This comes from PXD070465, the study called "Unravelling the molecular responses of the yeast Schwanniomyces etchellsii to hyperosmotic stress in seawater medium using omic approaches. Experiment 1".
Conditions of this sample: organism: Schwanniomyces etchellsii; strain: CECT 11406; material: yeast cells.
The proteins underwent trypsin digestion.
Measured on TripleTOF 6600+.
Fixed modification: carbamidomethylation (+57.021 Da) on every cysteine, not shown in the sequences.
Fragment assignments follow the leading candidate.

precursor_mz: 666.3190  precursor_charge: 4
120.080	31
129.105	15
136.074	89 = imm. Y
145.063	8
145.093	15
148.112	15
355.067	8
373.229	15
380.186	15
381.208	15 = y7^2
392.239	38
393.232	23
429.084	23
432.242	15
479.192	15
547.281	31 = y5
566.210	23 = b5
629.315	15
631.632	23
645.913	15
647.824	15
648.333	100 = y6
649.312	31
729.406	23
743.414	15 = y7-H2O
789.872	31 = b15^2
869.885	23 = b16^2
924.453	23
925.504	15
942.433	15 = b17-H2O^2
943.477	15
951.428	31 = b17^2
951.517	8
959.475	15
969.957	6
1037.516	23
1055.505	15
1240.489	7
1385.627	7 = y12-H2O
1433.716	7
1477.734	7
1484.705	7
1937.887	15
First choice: YASDETGRKPGPGVYCYLTDGTVR
Confidence in the match: high, 90%
Next best: none found
PTMs: only the fixed ones | Calculated mass: 2661.2493 Da | Mass error: -0.9 ppm | Share of listed intensity explained: 42% | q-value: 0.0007 | Measured neutral mass: 2661.247 Da